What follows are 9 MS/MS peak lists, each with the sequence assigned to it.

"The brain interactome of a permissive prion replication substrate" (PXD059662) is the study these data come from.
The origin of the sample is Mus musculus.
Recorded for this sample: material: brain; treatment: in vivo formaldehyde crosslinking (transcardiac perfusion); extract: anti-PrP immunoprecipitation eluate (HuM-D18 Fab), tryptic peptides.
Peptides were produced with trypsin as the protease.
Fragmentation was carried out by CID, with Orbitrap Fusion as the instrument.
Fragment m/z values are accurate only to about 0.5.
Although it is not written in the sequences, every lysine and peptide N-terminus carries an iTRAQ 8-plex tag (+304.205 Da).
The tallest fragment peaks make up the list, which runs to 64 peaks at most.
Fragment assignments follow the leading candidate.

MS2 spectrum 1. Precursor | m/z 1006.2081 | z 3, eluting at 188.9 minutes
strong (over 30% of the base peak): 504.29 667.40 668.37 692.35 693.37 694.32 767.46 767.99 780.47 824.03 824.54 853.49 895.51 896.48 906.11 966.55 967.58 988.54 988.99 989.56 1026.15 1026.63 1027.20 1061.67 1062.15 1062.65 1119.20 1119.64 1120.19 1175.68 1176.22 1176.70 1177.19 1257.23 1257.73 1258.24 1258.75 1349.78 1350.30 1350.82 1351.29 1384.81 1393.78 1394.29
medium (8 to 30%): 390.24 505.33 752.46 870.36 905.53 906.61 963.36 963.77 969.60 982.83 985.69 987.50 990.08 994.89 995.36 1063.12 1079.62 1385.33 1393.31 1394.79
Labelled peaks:
- y4, 390.24
- y5, 504.29
- y5 isotope, 505.33
- y6, 667.40
- y6 isotope, 668.37
- b4, 752.46
- y7, 780.47
- b12(2+), 824.03
- b5, 853.49
- y8, 895.51
- y8 isotope, 896.48
- b13(2+), 905.53
- y9, 966.55
- b14(2+), 969.60
- b15(2+), 1026.15
- b16(2+), 1061.67
- y10, 1079.62
- b17(2+), 1119.20
- b18(2+), 1175.68
- b19(2+), 1257.23
- b21(2+), 1349.78
- b22(2+), 1393.31
Candidate sequences:
1. YGQVTPLEIDILYQLADLYNASGR - 90%
Modifications: only the fixed ones
Elemental formula: C130[13C]7H214N33[15N]O42
Backbone bonds with an ion: 13 of 23
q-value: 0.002
Stretches of unproven order: Y1-V4, P6-L12, G23-R24

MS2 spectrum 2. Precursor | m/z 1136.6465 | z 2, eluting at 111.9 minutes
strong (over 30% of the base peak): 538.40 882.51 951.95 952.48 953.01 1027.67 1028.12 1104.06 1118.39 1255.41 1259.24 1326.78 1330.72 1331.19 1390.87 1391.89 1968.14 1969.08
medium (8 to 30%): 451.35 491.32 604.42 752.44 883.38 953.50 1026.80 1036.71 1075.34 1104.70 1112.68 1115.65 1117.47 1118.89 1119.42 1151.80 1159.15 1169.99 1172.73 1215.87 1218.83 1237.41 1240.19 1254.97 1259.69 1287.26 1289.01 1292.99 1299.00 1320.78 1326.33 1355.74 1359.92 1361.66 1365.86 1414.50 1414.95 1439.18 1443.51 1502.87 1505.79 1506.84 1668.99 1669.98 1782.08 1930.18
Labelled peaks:
- b1, 491.32
- b2, 604.42
- b4, 882.51
- b4 isotope, 883.38
- y11, 1390.87
- y11 isotope, 1391.89
- b7, 1502.87
- y12, 1505.79
- y12 isotope, 1506.84
- y13, 1668.99
- y14, 1782.08
- b12, 1930.18
Candidate sequences:
1. WIYDTSKLASGVPAR - 90%
Modifications: only the fixed ones
Elemental formula: C90[13C]14H166N26[15N]2O28
Backbone bonds with an ion: 6 of 14
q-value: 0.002
Stretches of unproven order: T5-K7, L8-V12, P13-R15

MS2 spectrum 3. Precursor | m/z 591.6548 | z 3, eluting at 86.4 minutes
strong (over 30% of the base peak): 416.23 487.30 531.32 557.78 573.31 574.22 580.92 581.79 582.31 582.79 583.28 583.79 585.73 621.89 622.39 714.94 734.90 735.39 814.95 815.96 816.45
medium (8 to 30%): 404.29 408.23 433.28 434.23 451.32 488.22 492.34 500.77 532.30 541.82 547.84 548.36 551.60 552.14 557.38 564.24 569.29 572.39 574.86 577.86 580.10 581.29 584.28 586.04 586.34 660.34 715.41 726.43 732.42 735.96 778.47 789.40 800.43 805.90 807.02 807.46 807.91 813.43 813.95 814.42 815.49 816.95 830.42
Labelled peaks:
- b1, 433.28
- b6(2+), 500.77
- y4, 531.32
- y4 isotope, 532.30
- b7(2+), 557.78
- prec-H2O(3+), 585.73
- b8(2+), 621.89
- y5, 660.34
- b9(2+), 714.94
- b4, 815.49
- y7, 830.42
Candidate sequences:
1. QRPEQGLEWIGR - 98%
Modifications: only the fixed ones
Elemental formula: C71[13C]7H125N24[15N]O22
Backbone bonds with an ion: 7 of 11
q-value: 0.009
Stretches of unproven order: R2-E4, I10-R12

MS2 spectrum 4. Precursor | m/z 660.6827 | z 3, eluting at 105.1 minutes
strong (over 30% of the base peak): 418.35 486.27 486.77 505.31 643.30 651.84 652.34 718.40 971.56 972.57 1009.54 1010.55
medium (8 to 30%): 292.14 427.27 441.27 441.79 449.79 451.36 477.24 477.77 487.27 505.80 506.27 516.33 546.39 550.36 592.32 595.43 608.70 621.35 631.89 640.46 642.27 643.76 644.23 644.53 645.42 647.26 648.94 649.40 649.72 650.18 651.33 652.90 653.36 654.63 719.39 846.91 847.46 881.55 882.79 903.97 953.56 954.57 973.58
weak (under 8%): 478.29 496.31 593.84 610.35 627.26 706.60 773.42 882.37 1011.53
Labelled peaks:
- b1, 418.35
- y8(2+), 486.27
- b7-H2O(2+), 496.31
- b7(2+), 505.31
- y4, 516.33
- b3, 546.39
- y9(2+), 550.36
- b9-H2O(2+), 595.43
- y10(2+), 631.89
- b5, 718.40
- b5 isotope, 719.39
- y6, 773.42
- b13(2+), 846.91
- b6, 881.55
- b6 isotope, 882.37
- y8, 971.56
- y8 isotope, 972.57
- b7, 1009.54
- b7 isotope, 1010.55
Candidate sequences:
1. IGAGDYQPTEQDILR - 99%
Modifications: only the fixed ones
Elemental formula: C79[13C]7H138N23[15N]O29
Backbone bonds with an ion: 8 of 14
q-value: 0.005
Stretches of unproven order: G2-A3, G4-D5, P8-T9, E10-Q11, D12-I13, L14-R15

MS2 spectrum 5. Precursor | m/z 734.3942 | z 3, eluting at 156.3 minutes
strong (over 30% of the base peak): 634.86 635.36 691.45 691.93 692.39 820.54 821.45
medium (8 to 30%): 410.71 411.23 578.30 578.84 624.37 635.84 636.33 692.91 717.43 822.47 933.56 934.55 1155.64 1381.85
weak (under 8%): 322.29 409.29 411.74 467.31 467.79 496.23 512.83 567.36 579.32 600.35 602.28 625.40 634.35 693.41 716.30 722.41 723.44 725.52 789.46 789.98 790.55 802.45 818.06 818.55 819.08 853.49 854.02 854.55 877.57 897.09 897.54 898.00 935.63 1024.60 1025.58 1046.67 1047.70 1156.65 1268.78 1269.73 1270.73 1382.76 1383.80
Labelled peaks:
- y2, 322.29
- y3, 409.29
- y8(2+), 410.71
- y9(2+), 467.31
- y4, 496.23
- y5, 567.36
- b7(2+), 578.30
- y6, 624.37
- y6 isotope, 625.40
- b8(2+), 634.86
- b9(2+), 691.45
- y7, 723.44
- y8-H2O, 802.45
- b12(2+), 818.06
- y8, 820.54
- y8 isotope, 821.45
- b5, 877.57
- b14(2+), 897.09
- y9, 933.56
- y9 isotope, 934.55
- b6, 1024.60
- b6 isotope, 1025.58
- y10, 1046.67
- y10 isotope, 1047.70
- b7, 1155.64
- b7 isotope, 1156.65
- b8, 1268.78
- b8 isotope, 1269.73
- b9, 1381.85
- b9 isotope, 1382.76
Candidate sequences:
1. LAMQEFMILPVGASSFR - 99%
Modifications: only the fixed ones
Elemental formula: C93[13C]7H161N24[15N]O26S2
Backbone bonds with an ion: 11 of 16
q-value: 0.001
Stretches of unproven order: L1-E5, F16-R17

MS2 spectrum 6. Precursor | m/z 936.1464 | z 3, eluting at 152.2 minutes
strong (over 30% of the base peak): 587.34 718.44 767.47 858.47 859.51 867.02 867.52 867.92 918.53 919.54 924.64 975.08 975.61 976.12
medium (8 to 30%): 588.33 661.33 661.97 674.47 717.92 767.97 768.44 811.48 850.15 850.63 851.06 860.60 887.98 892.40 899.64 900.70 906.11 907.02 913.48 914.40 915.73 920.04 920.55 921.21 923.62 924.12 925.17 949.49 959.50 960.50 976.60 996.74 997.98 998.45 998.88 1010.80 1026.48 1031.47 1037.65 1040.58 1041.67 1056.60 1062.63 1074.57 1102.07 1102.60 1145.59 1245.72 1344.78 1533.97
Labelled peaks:
- y5, 587.34
- y5 isotope, 588.33
- y6, 674.47
- b11(2+), 767.47
- y8, 858.47
- y8 isotope, 859.51
- b13(2+), 867.02
- b14-H2O(2+) or b6-NH3, 915.73
- b14(2+), 924.64
- y9, 959.50
- b15(2+), 975.08
- y10-H2O, 1056.60
- y10, 1074.57
- y20(2+), 1102.60
- y11, 1145.59
- b11, 1533.97
Candidate sequences:
1. IGQESLEFILVQADTPSSPSIDR - 90%
Modifications: only the fixed ones
Elemental formula: C116[13C]7H200N31[15N]O42
Backbone bonds with an ion: 8 of 22
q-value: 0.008
Stretches of unproven order: I1-Q3, E4-V11, P16-S17, P19-R23

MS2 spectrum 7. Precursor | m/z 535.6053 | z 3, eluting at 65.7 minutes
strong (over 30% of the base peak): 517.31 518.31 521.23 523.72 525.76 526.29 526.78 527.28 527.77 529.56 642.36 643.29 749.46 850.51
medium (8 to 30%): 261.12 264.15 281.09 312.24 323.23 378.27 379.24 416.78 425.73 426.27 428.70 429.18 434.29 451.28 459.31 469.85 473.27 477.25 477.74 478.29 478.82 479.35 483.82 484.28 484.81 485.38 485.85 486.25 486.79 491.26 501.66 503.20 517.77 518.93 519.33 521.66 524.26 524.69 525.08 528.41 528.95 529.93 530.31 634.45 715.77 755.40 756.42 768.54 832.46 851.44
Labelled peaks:
- y2, 312.24
- y6(2+), 378.27
- b5(2+), 425.73
- y7(2+), 428.70
- y8(2+), 486.25
- b2, 521.23
- y4, 527.28
- prec-H2O(3+), 529.56
- b3, 634.45
- y5, 642.36
- y5 isotope, 643.29
- b4, 749.46
- y6, 755.40
- y6 isotope, 756.42
- b5-H2O, 832.46
- b5, 850.51
- b5 isotope, 851.44
Candidate sequences:
1. SELDTIDSQHR - 99%
Modifications: only the fixed ones
Elemental formula: C59[13C]7H109N20[15N]O25
Backbone bonds with an ion: 7 of 10
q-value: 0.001
Stretches of unproven order: S1-E2, S8-Q9, H10-R11

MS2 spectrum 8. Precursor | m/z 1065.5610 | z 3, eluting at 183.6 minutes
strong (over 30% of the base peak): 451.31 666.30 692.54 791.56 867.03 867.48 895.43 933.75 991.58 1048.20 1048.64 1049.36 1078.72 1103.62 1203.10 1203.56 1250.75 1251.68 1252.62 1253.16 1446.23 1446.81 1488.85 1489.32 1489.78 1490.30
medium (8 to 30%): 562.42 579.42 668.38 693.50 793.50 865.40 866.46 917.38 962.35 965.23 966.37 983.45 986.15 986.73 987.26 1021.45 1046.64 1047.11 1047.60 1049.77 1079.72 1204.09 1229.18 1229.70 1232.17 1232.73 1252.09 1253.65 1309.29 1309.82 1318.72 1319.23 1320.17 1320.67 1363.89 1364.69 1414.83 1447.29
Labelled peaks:
- y1, 451.31
- y2-NH3, 562.42
- y2, 579.42
- y3, 692.54
- y3 isotope, 693.50
- y4, 791.56
- b12(2+), 793.50
- b13(2+), 867.03
- y6, 991.58
- y16(2+), 1046.64
- y7, 1078.72
- y7 isotope, 1079.72
- b8, 1103.62
- b9-H2O, 1232.73
- b9, 1250.75
- b9 isotope, 1251.68
- b21(2+), 1252.09
- y21(2+), 1309.29
- y10 or b23-H2O(2+), 1363.89
Candidate sequences:
1. ASDSPIDLFYGDFVGDISEAVIQK - 90%
Modifications: only the fixed ones
Elemental formula: C131[13C]14H224N32[15N]2O46
Backbone bonds with an ion: 11 of 23
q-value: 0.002
Stretches of unproven order: A1-D3, S4-L8, Y10-D12, V14-I17, E19-A20

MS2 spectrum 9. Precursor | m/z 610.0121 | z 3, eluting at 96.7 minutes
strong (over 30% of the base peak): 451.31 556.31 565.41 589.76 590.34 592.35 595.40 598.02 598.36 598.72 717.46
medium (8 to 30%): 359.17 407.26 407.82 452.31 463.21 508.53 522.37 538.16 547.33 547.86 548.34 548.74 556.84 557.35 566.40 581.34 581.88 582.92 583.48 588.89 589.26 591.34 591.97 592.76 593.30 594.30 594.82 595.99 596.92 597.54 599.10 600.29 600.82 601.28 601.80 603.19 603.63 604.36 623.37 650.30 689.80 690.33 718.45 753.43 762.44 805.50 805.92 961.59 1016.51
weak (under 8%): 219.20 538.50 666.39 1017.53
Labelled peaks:
- b5(2+), 407.82
- y1, 451.31
- y1 isotope, 452.31
- b7(2+), 538.50
- y2-H2O or y7-H2O(2+), 547.33
- y7(2+), 556.31
- y2, 565.41
- y2 isotope, 566.40
- b8(2+), 581.88
- y3, 666.39
- b4, 717.46
- b4 isotope, 718.45
- y4, 753.43
- b6, 961.59
Candidate sequences:
1. VAEIPFNSTNK - 99%
Modifications: only the fixed ones
Elemental formula: C68[13C]14H134N20[15N]2O24
Backbone bonds with an ion: 7 of 10
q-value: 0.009
Stretches of unproven order: V1-I4